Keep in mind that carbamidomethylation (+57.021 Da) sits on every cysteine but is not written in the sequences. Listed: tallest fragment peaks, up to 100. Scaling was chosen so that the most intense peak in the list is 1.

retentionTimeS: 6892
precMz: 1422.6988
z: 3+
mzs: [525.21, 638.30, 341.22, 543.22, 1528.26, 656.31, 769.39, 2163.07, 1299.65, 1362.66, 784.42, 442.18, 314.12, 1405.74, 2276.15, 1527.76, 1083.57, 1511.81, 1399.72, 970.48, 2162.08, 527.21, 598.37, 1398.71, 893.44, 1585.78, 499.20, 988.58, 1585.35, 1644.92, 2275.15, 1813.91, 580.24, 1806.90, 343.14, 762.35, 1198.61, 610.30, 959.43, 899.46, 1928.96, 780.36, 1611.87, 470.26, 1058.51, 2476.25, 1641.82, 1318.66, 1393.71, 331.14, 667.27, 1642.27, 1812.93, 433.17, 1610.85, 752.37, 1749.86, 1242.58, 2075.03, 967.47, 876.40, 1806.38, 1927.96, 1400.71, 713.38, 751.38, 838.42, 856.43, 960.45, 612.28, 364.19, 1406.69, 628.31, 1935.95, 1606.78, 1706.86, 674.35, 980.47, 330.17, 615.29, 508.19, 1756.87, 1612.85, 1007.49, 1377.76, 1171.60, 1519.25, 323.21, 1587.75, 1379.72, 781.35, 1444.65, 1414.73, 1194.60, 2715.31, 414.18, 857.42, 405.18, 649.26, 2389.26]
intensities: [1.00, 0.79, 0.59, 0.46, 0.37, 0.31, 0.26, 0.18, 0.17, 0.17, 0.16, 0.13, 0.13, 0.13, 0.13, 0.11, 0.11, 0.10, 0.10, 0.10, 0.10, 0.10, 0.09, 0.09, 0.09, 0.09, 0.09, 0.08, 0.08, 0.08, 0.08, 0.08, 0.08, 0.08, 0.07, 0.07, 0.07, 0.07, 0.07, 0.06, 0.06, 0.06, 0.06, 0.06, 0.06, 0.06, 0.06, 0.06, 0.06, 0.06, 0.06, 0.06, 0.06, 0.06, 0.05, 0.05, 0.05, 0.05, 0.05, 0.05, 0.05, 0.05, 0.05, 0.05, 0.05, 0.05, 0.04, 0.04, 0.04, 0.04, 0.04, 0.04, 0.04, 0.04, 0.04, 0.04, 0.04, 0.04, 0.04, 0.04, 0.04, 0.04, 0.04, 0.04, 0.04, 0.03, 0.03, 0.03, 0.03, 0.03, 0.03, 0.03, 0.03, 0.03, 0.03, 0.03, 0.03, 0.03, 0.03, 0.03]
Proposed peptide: [Gln->pyro-Glu]-QAMQTILSELNPGDYFSILSFDSDVLVTDIADADKEPPK
P(correct): 99%
Next best: n/a
Formula: C190H293N43O66S; Precursor mass error: +3.1 ppm; Matched intensity: 69%; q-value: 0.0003; Measured neutral mass: 4265.075 Da; Stretches of unproven order: Q1-M3, E9-N11, P12-S17, S23-D24, P37-K39
Fragment ions:
- b3, 314.12
- y3-H2O, 323.21
- LSE internal, 330.17
- AMQ internal, 331.14
- y3, 341.22
- a4, 414.18
- PGDY internal, 433.17
- b4, 442.18
- y4, 470.26
- b5-H2O, 525.21
- b5, 543.22
- PGDYF internal, 580.24
- y5, 598.37
- a6, 628.31
- b6-H2O, 638.30
- b6, 656.31
- y6, 713.38
- b7-H2O, 751.38
- b7-NH3, 752.37
- b7, 769.39
- y7, 784.42
- b8-H2O, 838.42
- b8, 856.43
- y8, 899.46
- b9-H2O, 967.47
- y9, 970.48
- y10, 1083.57
- y22^2, 1194.60
- y11, 1198.61
- y12, 1299.65
- y13, 1398.71
- y13+i, 1399.72
- y14, 1511.81
- y28-NH3^2, 1519.25
- y28^2, 1527.76
- y28^2+i, 1528.26
- y15, 1610.85
- y17, 1812.93
- y18, 1927.96
- y18+i, 1928.96
- y19, 2075.03
- y20, 2162.08
- y20+i, 2163.07
- y21, 2275.15
- y21+i, 2276.15

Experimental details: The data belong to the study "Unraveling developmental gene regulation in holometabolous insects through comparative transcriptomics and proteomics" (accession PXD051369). In terms of species, the sample is from Bombyx mori. Recorded for this sample: material: whole animal; time: pupa, day 3 post-pupation; stage: pupa. Digestion enzyme: trypsin. These are HCD spectra acquired on Orbitrap Exploris 480.